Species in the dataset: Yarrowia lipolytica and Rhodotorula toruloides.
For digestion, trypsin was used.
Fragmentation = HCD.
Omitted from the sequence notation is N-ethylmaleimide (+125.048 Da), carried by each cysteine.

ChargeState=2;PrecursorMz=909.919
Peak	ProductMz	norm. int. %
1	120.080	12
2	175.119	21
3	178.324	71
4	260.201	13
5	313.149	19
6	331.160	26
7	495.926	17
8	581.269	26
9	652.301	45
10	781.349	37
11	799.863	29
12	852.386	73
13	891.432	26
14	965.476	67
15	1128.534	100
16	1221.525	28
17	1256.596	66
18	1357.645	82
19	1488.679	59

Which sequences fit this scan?
TTQMTQYLAEAGYADR
Conf.: 99%

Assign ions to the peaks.
175.119 (y1); 313.149 (b3-H2O); 331.160 (b3); 581.269 (y5); 652.301 (y6); 781.349 (y7); 799.863 (y14-H2O++); 852.386 (y8); 965.476 (y9); 1128.534 (y10); 1256.596 (y11); 1357.645 (y12); 1488.679 (y13)

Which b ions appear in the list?
b3.

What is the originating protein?
RNA helicase (FGENESH: predicted gene_10.263, A0A0K3CM74, Rhodotorula toruloides), residues 599 to 614 (shared; other genes: 2).

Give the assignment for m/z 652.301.
The m/z 652.301 peak is y6, meaning the last 6 residues (AGYADR), charge 1+.